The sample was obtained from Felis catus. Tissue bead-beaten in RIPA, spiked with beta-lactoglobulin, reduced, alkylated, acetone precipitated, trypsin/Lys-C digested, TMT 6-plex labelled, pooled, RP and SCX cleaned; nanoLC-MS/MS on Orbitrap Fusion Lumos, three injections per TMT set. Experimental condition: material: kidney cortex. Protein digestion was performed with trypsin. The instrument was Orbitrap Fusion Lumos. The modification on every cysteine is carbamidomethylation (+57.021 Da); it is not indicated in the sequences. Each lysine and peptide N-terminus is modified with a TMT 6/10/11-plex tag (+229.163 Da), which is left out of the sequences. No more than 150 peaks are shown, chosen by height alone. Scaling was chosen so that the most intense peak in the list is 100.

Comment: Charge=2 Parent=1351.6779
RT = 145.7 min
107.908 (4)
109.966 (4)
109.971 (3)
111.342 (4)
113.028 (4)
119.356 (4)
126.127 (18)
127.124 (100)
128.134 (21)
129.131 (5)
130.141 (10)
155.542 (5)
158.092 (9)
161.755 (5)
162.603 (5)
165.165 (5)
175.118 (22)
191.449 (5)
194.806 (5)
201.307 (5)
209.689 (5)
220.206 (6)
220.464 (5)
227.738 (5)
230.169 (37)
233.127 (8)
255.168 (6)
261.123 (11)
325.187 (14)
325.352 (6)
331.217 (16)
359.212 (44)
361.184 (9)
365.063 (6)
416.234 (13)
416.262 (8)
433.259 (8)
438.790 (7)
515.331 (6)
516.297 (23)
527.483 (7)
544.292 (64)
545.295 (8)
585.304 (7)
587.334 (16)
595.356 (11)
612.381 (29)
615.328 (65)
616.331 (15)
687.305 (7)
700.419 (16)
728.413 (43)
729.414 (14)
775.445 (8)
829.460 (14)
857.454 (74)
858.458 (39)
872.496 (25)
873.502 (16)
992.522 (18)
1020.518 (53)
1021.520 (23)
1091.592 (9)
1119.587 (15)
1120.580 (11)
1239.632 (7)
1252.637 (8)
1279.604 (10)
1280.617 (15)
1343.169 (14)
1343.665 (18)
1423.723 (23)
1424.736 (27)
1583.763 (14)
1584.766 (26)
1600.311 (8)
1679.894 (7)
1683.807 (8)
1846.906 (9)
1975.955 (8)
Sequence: EGQALEYVCPSGFYPYPVQIR (very strong)
Formula: C122[13C]4H185N28[15N]O35S
Backbone bonds with an ion: 15 of 20
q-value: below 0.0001
Neutral mass: 2701.341 Da
Residues the ladder does not order: P10-Y14, Q19-I20
Assignments: 175.118: y1, 416.262: y3, 515.331: y4, 612.381: y5, 775.445: y6, 872.496: y7, 1423.723: y12, 1583.763: y13, 359.212: b1, 416.234: b2, 544.292: b3, 615.328: b4, 728.413: b5, 857.454: b6, 1020.518: b7, 1119.587: b8, 1279.604: b9, 158.092: y1-NH3, 595.356: y5-NH3, 331.217: a1, 516.297: a3, 587.334: a4, 700.419: a5, 829.460: a6, 992.522: a7, 1091.592: a8, 1343.169: prec-NH3²⁺, 233.127: int YP-CO, 261.123: int YP, 325.187: int PVQ, 585.304: int PYPVQ, 230.169: tag ion, 126.127: tag reporter, 127.124: tag reporter, 128.134: tag reporter, 129.131: tag reporter, 130.141: tag reporter, 545.295: b3 iso1, 616.331: b4 iso1, 729.414: b5 iso1, 858.458: b6 iso1, 873.502: y7 iso1, 1021.520: b7 iso1, 1343.665: prec-NH3²⁺ iso1, 1424.736: y12 iso1, 1584.766: y13 iso1